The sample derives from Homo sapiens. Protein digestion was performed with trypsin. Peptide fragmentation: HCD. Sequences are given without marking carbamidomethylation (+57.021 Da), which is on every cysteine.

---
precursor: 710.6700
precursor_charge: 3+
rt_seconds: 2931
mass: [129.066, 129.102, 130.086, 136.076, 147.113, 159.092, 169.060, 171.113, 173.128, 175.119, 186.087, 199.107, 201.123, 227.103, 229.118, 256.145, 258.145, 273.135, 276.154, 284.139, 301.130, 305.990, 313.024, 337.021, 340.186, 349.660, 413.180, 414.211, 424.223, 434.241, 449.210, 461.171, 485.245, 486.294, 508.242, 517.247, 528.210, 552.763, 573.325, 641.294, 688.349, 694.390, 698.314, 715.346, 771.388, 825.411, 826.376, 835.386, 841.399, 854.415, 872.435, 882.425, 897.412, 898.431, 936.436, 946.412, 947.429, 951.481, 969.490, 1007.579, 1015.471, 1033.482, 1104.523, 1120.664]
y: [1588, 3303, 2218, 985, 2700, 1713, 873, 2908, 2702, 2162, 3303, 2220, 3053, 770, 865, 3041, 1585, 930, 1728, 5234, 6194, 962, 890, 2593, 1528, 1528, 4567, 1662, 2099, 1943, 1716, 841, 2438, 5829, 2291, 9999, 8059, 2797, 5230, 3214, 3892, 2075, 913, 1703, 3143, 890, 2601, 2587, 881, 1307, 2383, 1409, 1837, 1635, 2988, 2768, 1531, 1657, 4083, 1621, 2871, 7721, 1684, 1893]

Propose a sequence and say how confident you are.
LSPWEDLGQAPTM[Oxidation]DSPLEK (fairly confident, 90%)

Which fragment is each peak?
147.113 y1+, 276.154 y2+, 486.294 y4+, 573.325 y5+, 688.349 y6+, 835.386 y7+, 936.436 y8+, 1033.482 y9+, 517.247 y9++, 1104.523 y10+, 552.763 y10++, 201.123 b2+, 841.399 b7+, 898.431 b8+, 129.102 y1-H2O+, 130.086 y1-NH3+, 258.145 y2-H2O+, 771.388 y7-CH4SO+, 872.435 y8-CH4SO+, 969.490 y9-CH4SO+, 1015.471 y9-H2O+, 485.245 y9-CH4SO++, 508.242 y9-H2O++, 173.128 a2+, 340.186 int. PLE, 413.180 int. PWE, 461.171 int. PTM[Oxidation]D, 528.210 int. PWED, 641.294 int. PWEDL, 698.314 int. PWEDLG, 159.092 W immonium